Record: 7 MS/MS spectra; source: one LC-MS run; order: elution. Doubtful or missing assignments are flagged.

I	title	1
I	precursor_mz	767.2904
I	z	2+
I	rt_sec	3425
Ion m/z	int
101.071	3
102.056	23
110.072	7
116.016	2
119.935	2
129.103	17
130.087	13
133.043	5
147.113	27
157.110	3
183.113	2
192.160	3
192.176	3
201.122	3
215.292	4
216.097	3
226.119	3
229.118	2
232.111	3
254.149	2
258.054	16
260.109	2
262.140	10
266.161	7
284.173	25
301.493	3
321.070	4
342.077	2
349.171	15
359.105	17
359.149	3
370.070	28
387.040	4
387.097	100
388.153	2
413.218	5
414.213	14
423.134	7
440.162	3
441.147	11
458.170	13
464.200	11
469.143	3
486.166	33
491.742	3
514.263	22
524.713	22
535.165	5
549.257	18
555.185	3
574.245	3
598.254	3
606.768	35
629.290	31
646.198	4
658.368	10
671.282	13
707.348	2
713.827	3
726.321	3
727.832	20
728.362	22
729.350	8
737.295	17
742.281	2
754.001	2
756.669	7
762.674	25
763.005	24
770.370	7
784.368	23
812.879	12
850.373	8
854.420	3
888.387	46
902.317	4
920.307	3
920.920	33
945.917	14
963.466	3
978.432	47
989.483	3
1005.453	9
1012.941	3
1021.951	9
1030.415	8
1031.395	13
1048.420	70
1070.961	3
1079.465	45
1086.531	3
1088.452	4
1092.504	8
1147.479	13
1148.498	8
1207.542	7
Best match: C[+39.9949]NEVC[+57.0215]C[+57.0215]VDTEHK
P(correct): 75%
Also possible: something unlisted (25%)
Measured neutral mass: 1532.566 Da
Marked peaks: E immonium (102.06), H immonium (110.07), a1 (116.02), y1-H2O (129.10), y1-NH3 (130.09), C(cam) immonium (133.04), y1 (147.11), int. EV-CO (201.12), int. EV (229.12), int. VC[+57.0215]-CO (232.11), b2 (258.05), int. VC[+57.0215] (260.11), y2-H2O (266.16), y2 (284.17), int. C[+57.0215]C[+57.0215] (321.07), a3 (359.11), b3-NH3 (370.07), b3 (387.10), y3 (413.22), a4 (458.17), b4-NH3 (469.14), b4 (486.17), y4 (514.26), y8^2 (524.71), int. C[+57.0215]C[+57.0215]VD (535.17), y9^2 (574.25), y5 (629.29), b5 (646.20), y6 (728.36), y7 (888.39), y8-H2O (1030.42), y8-NH3 (1031.40), y8 (1048.42), y9 (1147.48)

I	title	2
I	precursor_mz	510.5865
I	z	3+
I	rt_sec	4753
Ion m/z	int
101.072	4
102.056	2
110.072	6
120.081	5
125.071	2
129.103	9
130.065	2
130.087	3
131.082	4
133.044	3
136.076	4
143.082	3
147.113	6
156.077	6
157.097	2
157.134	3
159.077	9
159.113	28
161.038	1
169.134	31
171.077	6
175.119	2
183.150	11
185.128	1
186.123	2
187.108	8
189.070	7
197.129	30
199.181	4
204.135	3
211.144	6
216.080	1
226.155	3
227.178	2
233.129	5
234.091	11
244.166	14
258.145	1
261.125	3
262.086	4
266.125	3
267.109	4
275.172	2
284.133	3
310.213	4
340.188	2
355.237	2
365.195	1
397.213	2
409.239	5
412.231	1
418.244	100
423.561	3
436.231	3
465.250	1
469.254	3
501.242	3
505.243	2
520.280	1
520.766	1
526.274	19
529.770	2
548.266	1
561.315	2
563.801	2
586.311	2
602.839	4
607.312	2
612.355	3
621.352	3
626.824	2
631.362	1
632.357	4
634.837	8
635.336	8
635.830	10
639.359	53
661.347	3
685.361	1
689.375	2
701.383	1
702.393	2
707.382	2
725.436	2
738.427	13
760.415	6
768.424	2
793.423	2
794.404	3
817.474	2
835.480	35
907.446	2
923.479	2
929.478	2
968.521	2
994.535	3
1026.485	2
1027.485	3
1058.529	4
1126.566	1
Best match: C[+57.0215]TPIEGM[+15.9949]LSHQLK
P(correct): 90%
Also possible: n/a
Error: -0.1 ppm
Share of listed intensity explained: 15%
Bonds covered: 8 of 12
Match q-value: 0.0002
Measured neutral mass: 1528.738 Da
Marked peaks: Q immonium (101.07), E immonium (102.06), H immonium (110.07), y1-H2O (129.10), y1-NH3 (130.09), a1 (133.04), y1 (147.11), a2 (234.09), b2 (262.09), y11^3 (423.56), y8^2 (465.25), y9-H2O^2 (520.77), y9^2 (529.77), y10^2 (586.31), y11-CH4SO^2 (602.84), y5 (612.36), y11^2 (634.84), y11^2 13C (635.34), y12^2 (685.36), y6 (725.44), y8 (929.48), y9-CH4SO (994.54), y9 (1058.53)

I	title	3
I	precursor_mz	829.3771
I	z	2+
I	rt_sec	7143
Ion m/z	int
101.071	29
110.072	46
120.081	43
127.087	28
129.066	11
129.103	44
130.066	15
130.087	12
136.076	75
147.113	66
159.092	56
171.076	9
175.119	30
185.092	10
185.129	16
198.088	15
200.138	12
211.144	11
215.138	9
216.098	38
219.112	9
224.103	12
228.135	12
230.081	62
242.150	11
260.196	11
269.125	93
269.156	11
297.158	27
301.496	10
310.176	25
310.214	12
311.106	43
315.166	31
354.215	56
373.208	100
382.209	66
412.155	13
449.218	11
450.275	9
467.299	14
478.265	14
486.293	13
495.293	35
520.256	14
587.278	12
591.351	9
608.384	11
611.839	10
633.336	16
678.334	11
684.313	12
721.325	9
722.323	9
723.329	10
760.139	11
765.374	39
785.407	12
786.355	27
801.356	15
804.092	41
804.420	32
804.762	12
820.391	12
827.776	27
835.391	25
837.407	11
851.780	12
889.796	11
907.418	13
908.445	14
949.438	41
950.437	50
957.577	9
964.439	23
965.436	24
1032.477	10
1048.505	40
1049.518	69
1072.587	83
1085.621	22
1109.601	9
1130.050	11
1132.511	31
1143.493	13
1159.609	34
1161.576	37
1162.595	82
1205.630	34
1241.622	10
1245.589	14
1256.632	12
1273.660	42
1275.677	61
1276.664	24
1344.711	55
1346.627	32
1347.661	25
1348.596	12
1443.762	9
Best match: YM[+15.9949]TISDEWEIPEK isolated at M+1
P(correct): 70%
Also possible: something unlisted (30%)
Measured neutral mass: 1656.740 Da (M+1 peak)
Marked peaks: y1-H2O (129.10), y1-NH3 (130.09), Y immonium (136.08), y1 (147.11), W immonium (159.09), b2 (311.11), y3 (373.21), b3 (412.16), y4 (486.29), y9 (1132.51), y10 (1245.59)

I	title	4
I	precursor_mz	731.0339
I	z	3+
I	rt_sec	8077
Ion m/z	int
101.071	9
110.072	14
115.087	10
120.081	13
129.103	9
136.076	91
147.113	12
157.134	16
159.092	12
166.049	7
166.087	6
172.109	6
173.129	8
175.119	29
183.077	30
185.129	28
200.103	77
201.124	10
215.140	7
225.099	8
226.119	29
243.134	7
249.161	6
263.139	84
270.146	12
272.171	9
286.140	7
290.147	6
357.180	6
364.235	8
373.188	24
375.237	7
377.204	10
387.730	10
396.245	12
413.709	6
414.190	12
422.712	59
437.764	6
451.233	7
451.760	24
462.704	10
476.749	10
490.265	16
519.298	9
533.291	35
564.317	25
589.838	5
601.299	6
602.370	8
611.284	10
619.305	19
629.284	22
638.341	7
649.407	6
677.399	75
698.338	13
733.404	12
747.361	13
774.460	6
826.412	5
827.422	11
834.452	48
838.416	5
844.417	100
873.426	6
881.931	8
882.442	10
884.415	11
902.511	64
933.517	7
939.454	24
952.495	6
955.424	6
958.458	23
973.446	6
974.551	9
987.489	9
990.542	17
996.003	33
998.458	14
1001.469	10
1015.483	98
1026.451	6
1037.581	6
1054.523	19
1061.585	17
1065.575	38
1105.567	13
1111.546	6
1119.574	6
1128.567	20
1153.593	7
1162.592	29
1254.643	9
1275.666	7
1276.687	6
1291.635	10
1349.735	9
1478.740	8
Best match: AQIDANVSHTVGLWSYATEK isolated at M+1
P(correct): 99%
Also possible: n/a
Share of listed intensity explained: 24%
Bonds covered: 11 of 19
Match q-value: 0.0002
Measured neutral mass: 2190.080 Da (M+1 peak)
Marked peaks: Q immonium (101.07), H immonium (110.07), y1-H2O (129.10), Y immonium (136.08), y1 (147.11), W immonium (159.09), a2 (172.11), b2-NH3 (183.08), b2 (200.10), int. QID (357.18), y3 (377.20), y11-NH3^2 (619.31), y6 (698.34), y16-NH3^2 (873.43), y16^2 (881.93), y7 (884.42), y17^2 (939.45), y18-NH3^2 (987.49), y18^2 (996.00), y9 (1054.52), y10 (1153.59), y11 (1254.64), y13 (1478.74)

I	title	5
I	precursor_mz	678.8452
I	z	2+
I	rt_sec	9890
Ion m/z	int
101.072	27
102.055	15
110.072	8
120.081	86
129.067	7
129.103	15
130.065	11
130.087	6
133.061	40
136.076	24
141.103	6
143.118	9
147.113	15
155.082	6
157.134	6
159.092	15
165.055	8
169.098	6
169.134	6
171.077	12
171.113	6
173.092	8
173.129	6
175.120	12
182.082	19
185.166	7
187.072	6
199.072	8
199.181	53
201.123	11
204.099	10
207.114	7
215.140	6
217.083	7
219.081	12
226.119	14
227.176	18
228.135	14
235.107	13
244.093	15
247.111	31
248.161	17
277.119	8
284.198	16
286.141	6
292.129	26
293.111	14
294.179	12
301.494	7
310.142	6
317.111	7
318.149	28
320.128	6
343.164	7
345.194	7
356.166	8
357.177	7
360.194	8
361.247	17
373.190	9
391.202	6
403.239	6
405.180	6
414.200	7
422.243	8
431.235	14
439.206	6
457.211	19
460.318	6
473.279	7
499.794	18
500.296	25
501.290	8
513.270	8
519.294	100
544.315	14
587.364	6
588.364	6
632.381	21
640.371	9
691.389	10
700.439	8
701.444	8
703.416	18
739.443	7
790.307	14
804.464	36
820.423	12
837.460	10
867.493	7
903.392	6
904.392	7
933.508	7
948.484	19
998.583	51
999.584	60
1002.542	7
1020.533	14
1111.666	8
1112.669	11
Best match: APVYLFEQVQY
P(correct): 95%
Also possible: n/a
Error: -0.2 ppm
Share of listed intensity explained: 21%
Bonds covered: 8 of 10
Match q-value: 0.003
Measured neutral mass: 1355.676 Da
Marked peaks: Q immonium (101.07), E immonium (102.06), F immonium (120.08), Y immonium (136.08), a2 (141.10), b2 (169.10), y1 (182.08), y2-H2O (292.13), y2-NH3 (293.11), y2 (310.14), y3-H2O (391.20), a4 (403.24), b4 (431.24), b5 (544.32), b6 (691.39), b7 (820.42), b8 (948.48)

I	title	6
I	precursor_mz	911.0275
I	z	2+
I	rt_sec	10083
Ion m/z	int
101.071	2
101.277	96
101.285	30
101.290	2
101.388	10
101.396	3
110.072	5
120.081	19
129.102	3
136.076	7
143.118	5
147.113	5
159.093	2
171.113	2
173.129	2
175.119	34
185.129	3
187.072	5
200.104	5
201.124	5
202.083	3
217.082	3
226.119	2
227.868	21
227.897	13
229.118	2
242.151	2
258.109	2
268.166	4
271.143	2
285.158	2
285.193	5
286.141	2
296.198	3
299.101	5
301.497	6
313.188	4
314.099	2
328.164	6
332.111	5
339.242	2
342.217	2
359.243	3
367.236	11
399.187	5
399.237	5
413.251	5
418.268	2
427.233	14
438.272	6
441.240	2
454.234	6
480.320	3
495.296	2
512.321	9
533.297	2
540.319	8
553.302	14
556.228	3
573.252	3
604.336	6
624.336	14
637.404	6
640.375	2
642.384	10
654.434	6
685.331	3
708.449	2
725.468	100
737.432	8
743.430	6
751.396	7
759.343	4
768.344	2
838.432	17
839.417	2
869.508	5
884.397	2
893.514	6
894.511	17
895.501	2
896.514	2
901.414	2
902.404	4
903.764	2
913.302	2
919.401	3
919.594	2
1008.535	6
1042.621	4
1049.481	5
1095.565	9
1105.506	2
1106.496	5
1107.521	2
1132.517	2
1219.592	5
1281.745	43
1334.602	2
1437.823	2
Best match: AGAIAGVPAASLVTPADVIK
P(correct): 60%
Also possible: AGALAGVPAASLVTPADVIK (20%); something unlisted (20%)
Mass alone cannot separate the I and L versions.
Measured neutral mass: 1820.040 Da
Marked peaks (best match): a2 (101.07), y1-H2O (129.10), y1 (147.11), b3 (200.10), a4 (285.19), b4 (313.19), a7 (512.32), b7 (540.32), y6 (642.38), y7 (743.43), y10 (1042.62), y13 (1281.75), y15 (1437.82)

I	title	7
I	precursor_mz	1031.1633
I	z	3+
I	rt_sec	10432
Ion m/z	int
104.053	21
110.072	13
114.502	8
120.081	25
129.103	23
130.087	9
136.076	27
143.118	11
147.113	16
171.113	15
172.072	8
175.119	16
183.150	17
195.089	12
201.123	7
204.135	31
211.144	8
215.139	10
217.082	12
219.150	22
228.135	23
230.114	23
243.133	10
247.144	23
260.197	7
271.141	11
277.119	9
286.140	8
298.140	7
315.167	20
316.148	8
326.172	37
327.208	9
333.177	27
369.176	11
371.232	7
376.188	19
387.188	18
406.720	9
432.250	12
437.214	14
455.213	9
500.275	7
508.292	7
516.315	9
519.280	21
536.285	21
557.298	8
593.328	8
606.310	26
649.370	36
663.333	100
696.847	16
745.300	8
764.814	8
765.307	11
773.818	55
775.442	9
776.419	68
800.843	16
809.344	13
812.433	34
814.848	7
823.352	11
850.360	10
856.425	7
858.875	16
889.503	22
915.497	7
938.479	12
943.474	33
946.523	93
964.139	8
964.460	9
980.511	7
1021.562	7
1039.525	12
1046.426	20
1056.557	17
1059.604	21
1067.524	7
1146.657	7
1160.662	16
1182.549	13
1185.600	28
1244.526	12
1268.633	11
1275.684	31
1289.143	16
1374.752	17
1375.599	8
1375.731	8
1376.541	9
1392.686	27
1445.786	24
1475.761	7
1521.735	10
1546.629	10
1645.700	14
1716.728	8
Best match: VFEMAESHDPTMNGVAVDTLGILGSSVEGK isolated at M+1
P(correct): 99%
Also possible: n/a
Share of listed intensity explained: 60%
Bonds covered: 21 of 29
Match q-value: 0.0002
Measured neutral mass: 3090.468 Da (M+1 peak)
Marked peaks: M immonium (104.05), H immonium (110.07), F immonium (120.08), y1-H2O (129.10), y1-NH3 (130.09), int. VA-CO (143.12), y1 (147.11), int. VA (171.11), int. NG (172.07), y2 (204.14), int. TL (215.14), int. ES (217.08), a2 (219.15), int. GVA (228.14), b2 (247.14), int. NGV (271.14), int. FE (277.12), int. AVD (286.14), y3-H2O (315.17), y3-NH3 (316.15), y3 (333.18), int. ILGS (371.23), b3 (376.19), int. AVDT (387.19), y4 (432.25), y5 (519.28), y6 (606.31), y7 (663.33), b13^2 (745.30), b14-H2O^2 (764.81), b14-NH3^2 (765.31), b14^2 (773.82), y8 (776.42), b15-NH3^2 (814.85), b15^2 (823.35), b16-NH3^2 (850.36), b16^2 (858.88), y9 (889.50), y10 (946.52), b9 (1046.43), y11 (1059.60), y12 (1160.66), b11 (1244.53), y13 (1275.68), y14 (1374.75), y15 (1445.79), b14 (1546.63), b15 (1645.70), b16 (1716.73)

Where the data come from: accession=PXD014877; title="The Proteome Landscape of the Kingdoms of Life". Experimental condition: organism: Gallus gallus; fraction: high-pH fraction 7. Protein digestion was performed with trypsin. The instrument was Q Exactive, and the fragmentation method was HCD.